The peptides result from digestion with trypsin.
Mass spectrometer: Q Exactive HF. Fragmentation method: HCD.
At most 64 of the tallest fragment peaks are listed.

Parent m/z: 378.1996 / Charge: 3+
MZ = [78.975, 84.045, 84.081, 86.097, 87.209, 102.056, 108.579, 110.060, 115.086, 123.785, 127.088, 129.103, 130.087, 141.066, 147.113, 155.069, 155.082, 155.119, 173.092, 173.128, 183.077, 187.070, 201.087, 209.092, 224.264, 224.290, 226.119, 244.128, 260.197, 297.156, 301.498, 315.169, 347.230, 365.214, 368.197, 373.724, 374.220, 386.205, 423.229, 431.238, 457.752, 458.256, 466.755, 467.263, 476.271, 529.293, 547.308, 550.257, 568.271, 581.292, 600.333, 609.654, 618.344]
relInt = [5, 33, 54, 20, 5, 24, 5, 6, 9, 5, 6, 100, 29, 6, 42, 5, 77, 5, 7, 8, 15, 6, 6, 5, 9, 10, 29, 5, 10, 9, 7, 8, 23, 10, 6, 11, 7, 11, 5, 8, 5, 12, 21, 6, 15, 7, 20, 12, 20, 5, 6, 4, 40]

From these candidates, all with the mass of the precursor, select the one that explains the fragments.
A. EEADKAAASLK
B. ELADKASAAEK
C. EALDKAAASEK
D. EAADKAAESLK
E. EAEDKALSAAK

D; EAADKAAESLK. Matched b and y ion counts: 3 for A, 1 for B, 3 for C, 10 for D and 3 for E.

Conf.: very high
Peak assignments: 84.045 = E-H2O immonium, 84.081 = K-NH3 immonium, 86.097 = L/I immonium, 102.056 = a1, 129.103 = y1-H2O, 130.087 = y1-NH3, 147.113 = y1, 173.092 = a2, 183.077 = b2-H2O, 187.070 = internal AD, 201.087 = b2, 244.128 = a3, 260.197 = y2, 315.169 = internal ADK, 347.230 = y3, 365.214 = y7-NH3^2+, 373.724 = y7^2+, 386.205 = internal AADK, 431.238 = y8^2+, 457.752 = y9-H2O^2+, 458.256 = y4-H2O, 466.755 = y9^2+, 476.271 = y4, 529.293 = y5-H2O, 547.308 = y5, 568.271 = b6-H2O, 600.333 = y6-H2O, 618.344 = y6